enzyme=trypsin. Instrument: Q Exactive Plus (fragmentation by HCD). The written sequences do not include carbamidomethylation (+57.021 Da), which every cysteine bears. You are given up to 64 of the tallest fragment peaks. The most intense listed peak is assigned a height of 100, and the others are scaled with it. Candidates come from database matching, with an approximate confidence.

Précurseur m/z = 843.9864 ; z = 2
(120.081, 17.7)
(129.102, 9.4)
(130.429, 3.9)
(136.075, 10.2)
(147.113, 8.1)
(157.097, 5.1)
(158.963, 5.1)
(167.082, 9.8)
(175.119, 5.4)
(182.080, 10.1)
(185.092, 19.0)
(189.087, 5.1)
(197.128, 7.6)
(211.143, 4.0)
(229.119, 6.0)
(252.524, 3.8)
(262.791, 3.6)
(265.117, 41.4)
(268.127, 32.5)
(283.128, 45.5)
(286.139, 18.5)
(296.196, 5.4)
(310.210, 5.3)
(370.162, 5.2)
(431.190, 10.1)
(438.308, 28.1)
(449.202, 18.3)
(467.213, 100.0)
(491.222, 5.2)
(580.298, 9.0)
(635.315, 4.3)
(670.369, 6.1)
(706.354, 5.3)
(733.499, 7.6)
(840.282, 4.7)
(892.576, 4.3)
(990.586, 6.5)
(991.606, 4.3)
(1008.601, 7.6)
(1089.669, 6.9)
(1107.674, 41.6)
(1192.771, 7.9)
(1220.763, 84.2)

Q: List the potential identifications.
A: KPVIPVVSSTVLPSTY (confidence 99%)

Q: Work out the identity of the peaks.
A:
467.213	y(4)
1220.763	b(12)
283.128	y(2)
1107.674	b(11)
265.117	y(2)-H2O
268.127	int(PST-H2O)
438.308	b(4)
185.092	int(PS)
286.139	int(PST)
449.202	y(4)-H2O
136.075	Y immonium
182.080	y(1)
167.082	int(PS-H2O)
580.298	y(5)
1192.771	a(12)
1008.601	b(10)
733.499	b(7)
197.128	int(PV)
1089.669	b(11)-H2O
990.586	b(10)-H2O
296.196	int(PVV)
310.210	int(PVI)
370.162	y(3)
157.097	int(PS-CO)
189.087	int(ST)
211.143	int(IP)

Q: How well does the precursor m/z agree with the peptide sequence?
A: Compared with the calculated m/z (843.9875), the error amounts to -1.3 ppm.

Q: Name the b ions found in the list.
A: b4, b7, b10, b11 and b12.

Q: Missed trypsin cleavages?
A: Missed sites: 0.